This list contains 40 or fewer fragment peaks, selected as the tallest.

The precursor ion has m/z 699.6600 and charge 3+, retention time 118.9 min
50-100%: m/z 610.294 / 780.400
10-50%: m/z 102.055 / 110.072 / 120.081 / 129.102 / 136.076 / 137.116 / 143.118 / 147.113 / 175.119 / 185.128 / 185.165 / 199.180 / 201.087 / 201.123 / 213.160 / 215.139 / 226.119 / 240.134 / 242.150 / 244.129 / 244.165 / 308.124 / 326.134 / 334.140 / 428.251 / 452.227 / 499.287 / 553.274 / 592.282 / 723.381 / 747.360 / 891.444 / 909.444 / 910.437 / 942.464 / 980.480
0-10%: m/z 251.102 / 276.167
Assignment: KLAAC(cam)LEGNC(cam)AEGLGTNYR (0.90)
Chemical formula: C86H141N27O30S2; Theoretical neutral mass: 2095.9779 Da; Intensity explained: 47%; Bonds covered: 8 of 18; Organism: Homo sapiens; Order taken from the database: K1-C10, N17-Y18
Ion assignments:
610.294  y5
780.400  y7
136.076  Y immonium
909.444  y8
175.119  y1
980.480  y9
553.274  y4
102.055  E immonium
723.381  y6
201.087  int. AE
452.227  y3
185.128  int. LA
592.282  y5-H2O

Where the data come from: The sample is from Homo sapiens. The sample: material: prostate tissue, FFPE radical prostatectomy; method: Super-SILAC spike-in standard, Q Exactive; extract: whole cell protein extract, FASP digest, SAX fractionation. Note that fragmentation was by HCD.